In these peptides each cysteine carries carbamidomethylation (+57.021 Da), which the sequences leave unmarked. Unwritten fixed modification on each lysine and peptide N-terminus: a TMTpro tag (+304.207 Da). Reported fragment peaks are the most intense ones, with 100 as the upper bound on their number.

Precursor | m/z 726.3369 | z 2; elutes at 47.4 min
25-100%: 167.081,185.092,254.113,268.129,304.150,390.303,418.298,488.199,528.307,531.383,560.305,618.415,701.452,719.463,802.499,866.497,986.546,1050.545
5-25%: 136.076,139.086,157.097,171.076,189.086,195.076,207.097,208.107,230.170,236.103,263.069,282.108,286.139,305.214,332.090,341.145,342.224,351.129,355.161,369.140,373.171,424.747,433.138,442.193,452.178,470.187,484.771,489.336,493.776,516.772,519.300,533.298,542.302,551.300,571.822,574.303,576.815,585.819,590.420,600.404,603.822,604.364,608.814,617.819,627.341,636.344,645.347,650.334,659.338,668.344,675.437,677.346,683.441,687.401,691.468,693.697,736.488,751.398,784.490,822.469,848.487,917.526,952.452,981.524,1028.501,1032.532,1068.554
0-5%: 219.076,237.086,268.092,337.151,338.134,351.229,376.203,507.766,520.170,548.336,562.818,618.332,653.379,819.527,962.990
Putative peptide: ILSTM(+15.99)DS(+79.97)PST (99%)
Modified residues: oxidation on M5 and phosphorylation on S7; Elemental formula: C51[13C]7H100N11[15N]2O25PS; Theoretical neutral mass: 1450.6587 Da; Mass error: +0.4 ppm; Bonds covered: 8 of 9; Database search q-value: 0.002; Taxon: Homo sapiens; Precursor neutral mass: 1450.659 Da
Peaks accounted for: 157.097: internal PS-CO | 167.081: internal PS-H2O | 185.092: internal PS | 189.086: y2-H2O | 207.097: y2 | 263.069: internal M(+15.99)D | 286.139: y3-H2O | 304.150: y3 | 305.214: tag ion | 373.171: y4-H3PO4 | 390.303: a1 | 418.298: b1 | 488.199: y5-H3PO4 | 531.383: b2 | 590.420: a3 | 600.404: b3-H2O | 618.415: b3 | 677.346: parent-H3PO4^2 | 691.468: a4 | 701.452: b4-H2O | 719.463: b4 | 802.499: b5-CH4SO | 848.487: b5-H2O | 866.497: b5 | 917.526: b6-CH4SO | 981.524: b6 | 1050.545: b7-H3PO4

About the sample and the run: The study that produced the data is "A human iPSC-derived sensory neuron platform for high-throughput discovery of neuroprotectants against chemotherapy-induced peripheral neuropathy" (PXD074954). Species: Homo sapiens. Sample details: run type: fraction series; extract: Fe-NTA phosphopeptide enrichment; fraction: 12. Protease: trypsin. Fragmentation by HCD; spectra measured on Orbitrap Ascend.